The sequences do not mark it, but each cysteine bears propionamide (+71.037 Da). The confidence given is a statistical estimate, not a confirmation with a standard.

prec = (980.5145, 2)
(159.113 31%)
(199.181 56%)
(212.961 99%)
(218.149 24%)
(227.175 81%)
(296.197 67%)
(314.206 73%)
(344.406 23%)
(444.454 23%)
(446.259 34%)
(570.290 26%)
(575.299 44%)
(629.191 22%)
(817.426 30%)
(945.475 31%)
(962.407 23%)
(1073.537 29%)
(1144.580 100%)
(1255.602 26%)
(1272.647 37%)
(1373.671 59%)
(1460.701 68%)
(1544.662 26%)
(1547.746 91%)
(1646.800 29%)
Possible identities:
- ILSVSSTQAQQELEDLAK - 99%
Chemical formula: C83H142N22O32
Precursor error: -0.8 ppm
Bond coverage: 13 of 17
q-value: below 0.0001
From protein: Sialate O-acetylesterase (SIAE, F1N0F2)
Position in protein: 293-310
Organism: Bos taurus
Observed mass: 1959.014 Da
Order taken from the database: T7-Q8, D15-L16, A17-K18
Peak labels: 199.181 (a2); 218.149 (y2); 227.175 (b2); 296.197 (b3-H2O); 314.206 (b3); 446.259 (y4); 575.299 (y5); 817.426 (y7); 945.475 (y8); 1073.537 (y9); 1144.580 (y10); 1255.602 (b12-NH3); 1272.647 (b12); 1373.671 (y12); 1460.701 (y13); 1547.746 (y14); 1646.800 (y15)

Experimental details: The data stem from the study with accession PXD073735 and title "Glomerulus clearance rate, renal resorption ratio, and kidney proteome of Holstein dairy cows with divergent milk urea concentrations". Taxon: Bos taurus. Conditions of this sample: strain: German Holstein; material: kidney cortex and medulla; medium: total mixed ration, 15% crude protein. Cleaved with trypsin. Recorded on Q Exactive HF.